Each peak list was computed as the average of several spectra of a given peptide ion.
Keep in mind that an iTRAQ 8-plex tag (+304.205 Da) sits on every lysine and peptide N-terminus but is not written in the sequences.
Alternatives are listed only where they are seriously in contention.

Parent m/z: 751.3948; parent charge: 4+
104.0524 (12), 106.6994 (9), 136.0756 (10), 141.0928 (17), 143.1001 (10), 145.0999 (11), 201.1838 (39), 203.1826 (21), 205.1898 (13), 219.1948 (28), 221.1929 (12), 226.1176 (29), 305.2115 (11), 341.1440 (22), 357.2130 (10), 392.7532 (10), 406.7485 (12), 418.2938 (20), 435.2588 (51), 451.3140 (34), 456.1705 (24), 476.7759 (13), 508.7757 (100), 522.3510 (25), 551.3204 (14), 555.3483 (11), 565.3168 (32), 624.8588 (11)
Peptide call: LHTGVGM(ox)IFLPQDDTFMQEAK
P(correct): 0.80
Alternatives: LHTGVGMIFLPQDDTFM(ox)QEAK (0.10)
From protein: Ferredoxin-dependent glutamate synthase 1, chloroplastic/mitochondrial (GLU1, Q9ZNZ7); Residues: 175-195
Annotation (best match): y1+ = 451.3140 | y2+ = 522.3510 | b1+ = 418.2938 | b2+ = 555.3483 | b4++ = 357.2130 | b5++ = 406.7485 | b6++ = 435.2588 | b7++ = 508.7757 | b8++ = 565.3168 | int PQ = 226.1176 | int PQD = 341.1440 | int PQDD = 456.1705 | immonium M = 104.0524 | cleaved tag = 305.2115

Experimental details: Biological source: Arabidopsis thaliana. Fragmentation | HCD.